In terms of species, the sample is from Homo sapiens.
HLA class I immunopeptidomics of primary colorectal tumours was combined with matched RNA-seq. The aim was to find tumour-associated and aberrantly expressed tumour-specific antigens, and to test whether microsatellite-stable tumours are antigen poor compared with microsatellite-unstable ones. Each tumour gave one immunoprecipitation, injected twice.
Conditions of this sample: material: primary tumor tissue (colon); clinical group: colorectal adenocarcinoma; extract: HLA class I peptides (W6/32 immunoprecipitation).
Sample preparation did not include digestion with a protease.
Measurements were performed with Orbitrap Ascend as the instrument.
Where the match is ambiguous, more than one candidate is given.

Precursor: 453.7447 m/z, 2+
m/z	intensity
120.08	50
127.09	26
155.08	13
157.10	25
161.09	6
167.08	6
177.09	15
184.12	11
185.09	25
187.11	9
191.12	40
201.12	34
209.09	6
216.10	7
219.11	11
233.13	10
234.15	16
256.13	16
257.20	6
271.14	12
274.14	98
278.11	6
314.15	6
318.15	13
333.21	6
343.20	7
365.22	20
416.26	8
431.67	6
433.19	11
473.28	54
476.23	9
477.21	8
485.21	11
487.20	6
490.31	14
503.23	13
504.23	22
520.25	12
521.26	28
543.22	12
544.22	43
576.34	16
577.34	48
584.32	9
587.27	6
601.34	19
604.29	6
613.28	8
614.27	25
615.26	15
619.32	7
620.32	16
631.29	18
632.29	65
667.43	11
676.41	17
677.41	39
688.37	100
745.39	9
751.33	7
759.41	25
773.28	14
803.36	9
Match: FASQGGLAR [high, 99%]
Modifications: none | Chemical formula: C39H63N13O12 | Calculated monoisotopic mass: 905.4719 Da | Bond coverage: 5 of 8 | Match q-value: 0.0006 | From protein: Zinc finger protein AEBP2 (AEBP2, Q6ZN18) | Location: 339-347 | Organism: Homo sapiens | Neutral mass: 905.475 Da
Marked peaks: 120.08: immonium F, 191.12: a2, 219.11: b2, 416.26: y4, 473.28: y5, 584.32: y6-17, 601.34: y6, 688.37: y7, 759.41: y8
Likely co-fragmented peptide: GPYGGAQPSA [z=2] - 155.08: b2, 177.09: y2, 274.14: y3, 318.15: b3, 503.23: b6, 631.29: b7